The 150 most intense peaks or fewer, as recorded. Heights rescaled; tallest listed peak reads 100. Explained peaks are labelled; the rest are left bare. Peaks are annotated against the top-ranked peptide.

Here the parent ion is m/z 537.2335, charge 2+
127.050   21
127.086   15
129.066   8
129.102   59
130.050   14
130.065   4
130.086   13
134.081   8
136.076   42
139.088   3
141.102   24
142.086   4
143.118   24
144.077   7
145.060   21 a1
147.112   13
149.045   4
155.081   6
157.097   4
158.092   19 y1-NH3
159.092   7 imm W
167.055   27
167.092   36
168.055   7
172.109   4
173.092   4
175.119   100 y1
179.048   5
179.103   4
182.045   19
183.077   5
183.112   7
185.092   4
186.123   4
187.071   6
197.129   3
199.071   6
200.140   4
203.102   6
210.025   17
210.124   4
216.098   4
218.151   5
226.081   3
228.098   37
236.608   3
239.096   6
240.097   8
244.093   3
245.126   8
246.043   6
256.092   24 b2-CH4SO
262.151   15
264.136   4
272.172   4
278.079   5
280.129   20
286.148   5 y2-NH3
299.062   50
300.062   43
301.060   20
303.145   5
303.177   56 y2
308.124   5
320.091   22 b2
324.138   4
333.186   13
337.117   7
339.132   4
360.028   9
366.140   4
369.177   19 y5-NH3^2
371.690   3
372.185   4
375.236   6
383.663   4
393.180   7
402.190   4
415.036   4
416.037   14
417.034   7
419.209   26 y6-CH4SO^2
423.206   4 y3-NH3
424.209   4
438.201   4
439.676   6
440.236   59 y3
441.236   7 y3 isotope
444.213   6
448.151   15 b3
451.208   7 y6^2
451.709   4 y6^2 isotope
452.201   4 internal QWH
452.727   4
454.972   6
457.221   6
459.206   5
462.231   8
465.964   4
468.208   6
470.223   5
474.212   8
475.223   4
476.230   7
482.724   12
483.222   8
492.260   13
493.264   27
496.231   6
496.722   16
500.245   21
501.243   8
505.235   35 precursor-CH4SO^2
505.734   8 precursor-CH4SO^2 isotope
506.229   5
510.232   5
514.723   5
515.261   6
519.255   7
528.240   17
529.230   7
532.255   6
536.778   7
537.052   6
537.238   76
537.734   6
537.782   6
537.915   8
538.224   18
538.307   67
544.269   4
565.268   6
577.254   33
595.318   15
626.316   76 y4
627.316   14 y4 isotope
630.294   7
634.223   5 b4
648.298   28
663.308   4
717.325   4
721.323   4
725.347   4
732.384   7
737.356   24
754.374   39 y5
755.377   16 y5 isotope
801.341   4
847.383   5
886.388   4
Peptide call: [+57.0215]-DM[+15.9949]QWHQR
Confidence: high, 85%
Chemical formula: C44H64N16O14S; Theoretical neutral mass: 1072.4509 Da; Backbone bonds with an ion: 6 of 6; Source protein: Beta-crystallin B2 (CRYBB2, P43320); Species: Homo sapiens; Measured neutral mass: 1072.452 Da

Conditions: The sample comes from Homo sapiens. Sample details: material: lens fiber cells; extract: urea-insoluble fraction; lens region: inner nucleus. Protease: trypsin. These are HCD spectra acquired on Q Exactive.